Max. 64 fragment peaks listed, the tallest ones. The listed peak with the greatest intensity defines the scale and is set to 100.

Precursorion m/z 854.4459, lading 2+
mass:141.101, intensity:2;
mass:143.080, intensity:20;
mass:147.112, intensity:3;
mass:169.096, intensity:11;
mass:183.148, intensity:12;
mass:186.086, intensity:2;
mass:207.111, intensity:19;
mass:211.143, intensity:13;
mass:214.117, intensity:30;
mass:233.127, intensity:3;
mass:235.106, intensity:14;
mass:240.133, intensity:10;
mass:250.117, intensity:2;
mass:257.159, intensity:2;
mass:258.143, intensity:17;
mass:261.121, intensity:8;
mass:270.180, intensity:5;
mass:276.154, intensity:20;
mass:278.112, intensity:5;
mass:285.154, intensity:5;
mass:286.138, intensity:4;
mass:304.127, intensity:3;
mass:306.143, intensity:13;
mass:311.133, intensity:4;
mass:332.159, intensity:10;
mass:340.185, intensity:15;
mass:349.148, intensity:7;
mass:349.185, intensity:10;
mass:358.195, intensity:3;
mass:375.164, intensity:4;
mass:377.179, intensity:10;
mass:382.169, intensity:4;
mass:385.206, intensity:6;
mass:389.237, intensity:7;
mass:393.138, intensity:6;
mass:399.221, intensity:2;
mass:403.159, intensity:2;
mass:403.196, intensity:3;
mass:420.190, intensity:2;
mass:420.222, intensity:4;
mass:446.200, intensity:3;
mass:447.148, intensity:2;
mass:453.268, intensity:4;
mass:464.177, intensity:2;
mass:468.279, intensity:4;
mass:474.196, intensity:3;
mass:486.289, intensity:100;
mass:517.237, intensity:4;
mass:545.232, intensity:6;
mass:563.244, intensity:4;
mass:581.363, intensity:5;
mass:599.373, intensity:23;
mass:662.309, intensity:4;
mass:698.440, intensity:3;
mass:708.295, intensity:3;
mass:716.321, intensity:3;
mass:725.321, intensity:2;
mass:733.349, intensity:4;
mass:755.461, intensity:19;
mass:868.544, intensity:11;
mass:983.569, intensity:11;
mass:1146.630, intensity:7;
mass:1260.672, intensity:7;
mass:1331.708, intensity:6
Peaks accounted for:
486.289,y4
214.117,b3
599.373,y5
276.154,y2
143.080,b2
755.461,y7
207.111,internal AY-CO
258.143,y2-H2O
340.185,internal PIE
235.106,internal AY
211.143,internal LP
306.143,internal AAY
183.148,internal LP-CO
983.569,y9
868.544,y8
377.179,b4
349.185,a4
349.148,internal YAN
1260.672,y11
389.237,y3
1146.630,y10
545.232,b6-NH3
393.138,internal NYD
1331.708,y12
385.206,internal DLGV
278.112,internal NY
581.363,y5-H2O
270.180,internal LGV
453.268,internal LPIE
468.279,y4-H2O
286.138,internal DLG
147.112,y1
698.440,y6
708.295,b7-NH3
186.086,internal AN
725.321,b7
464.177,internal ANYD
250.117,internal NY-CO
Rank 1: AAAYANYDLGVLPIEK 99%
Formula: C79H122N18O24
Theoretical neutral mass: 1706.8879 Da
Matched intensity: 80%
Cleavages seen: 14 of 15
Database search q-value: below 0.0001
Organism: Flavobacterium johnsoniae
Precursor neutral mass: 1706.877 Da
Stretches of unproven order: none

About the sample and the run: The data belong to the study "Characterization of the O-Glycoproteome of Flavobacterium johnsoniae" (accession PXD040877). Organism: Flavobacterium johnsoniae UW101. The sample: strain: UW101; material: soluble fraction; extract: SDS-PAGE gel bands, trypsin digest. Enzyme: trypsin. Recorded on Orbitrap Fusion Lumos.